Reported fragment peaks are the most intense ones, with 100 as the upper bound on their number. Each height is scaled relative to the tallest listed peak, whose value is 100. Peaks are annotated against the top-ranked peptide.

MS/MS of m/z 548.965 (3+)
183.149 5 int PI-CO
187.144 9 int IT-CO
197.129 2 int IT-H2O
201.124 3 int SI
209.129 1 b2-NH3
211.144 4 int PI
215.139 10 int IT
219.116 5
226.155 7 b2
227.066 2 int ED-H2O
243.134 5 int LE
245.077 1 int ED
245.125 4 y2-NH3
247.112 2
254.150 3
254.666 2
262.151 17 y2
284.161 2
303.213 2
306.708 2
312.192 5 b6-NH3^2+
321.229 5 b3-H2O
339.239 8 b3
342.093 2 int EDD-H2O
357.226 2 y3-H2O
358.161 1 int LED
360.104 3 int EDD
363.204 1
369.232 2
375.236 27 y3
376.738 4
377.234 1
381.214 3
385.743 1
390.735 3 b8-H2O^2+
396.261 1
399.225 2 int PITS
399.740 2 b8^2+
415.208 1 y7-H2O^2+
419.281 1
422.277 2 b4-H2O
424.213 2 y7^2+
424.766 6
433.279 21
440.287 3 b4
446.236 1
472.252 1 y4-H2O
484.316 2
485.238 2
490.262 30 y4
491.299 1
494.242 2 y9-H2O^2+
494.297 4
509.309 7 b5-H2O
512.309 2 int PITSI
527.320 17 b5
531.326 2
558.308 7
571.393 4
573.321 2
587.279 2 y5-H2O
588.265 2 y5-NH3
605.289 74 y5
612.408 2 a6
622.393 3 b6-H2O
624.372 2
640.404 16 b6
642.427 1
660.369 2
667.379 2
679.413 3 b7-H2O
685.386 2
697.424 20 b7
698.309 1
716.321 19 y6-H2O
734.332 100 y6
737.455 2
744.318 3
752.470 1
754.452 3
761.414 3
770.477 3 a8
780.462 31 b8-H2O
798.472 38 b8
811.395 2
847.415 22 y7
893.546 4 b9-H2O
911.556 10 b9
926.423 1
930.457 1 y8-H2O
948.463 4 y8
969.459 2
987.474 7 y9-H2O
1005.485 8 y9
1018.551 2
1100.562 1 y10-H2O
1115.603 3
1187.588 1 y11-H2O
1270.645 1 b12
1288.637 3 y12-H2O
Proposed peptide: KPITSIGTLEDDLSR - almost certain
Modified residues: none | Formula: C70H121N19O26 | Monoisotopic mass: 1643.8730 Da | Explained intensity: 83% | Bond coverage: 12 of 14 | Source protein: PolyA polymerase family protein (CT0990, Q8KDQ5) | Location: 109-123 | Protein's organism: Chlorobaculum tepidum | Neutral mass: 1643.873 Da
Apparently also in the isolation window: M(ox)VIGIPSGITEVEKR, 3+, precursor 548.97. Ions: 247.112 b2, 303.213 y2, 531.326 y4, 660.369 y5, 761.414 y6, 1018.551 y9, 1115.603 y10

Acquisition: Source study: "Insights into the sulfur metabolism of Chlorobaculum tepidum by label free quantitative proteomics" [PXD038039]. Sampled organism(s): Chlorobaculum tepidum TLS. The sample: material: extracellular sulfur globules; time: 40 hours post incubation. Peptides were produced with trypsin as the protease. Fragmentation was done with HCD.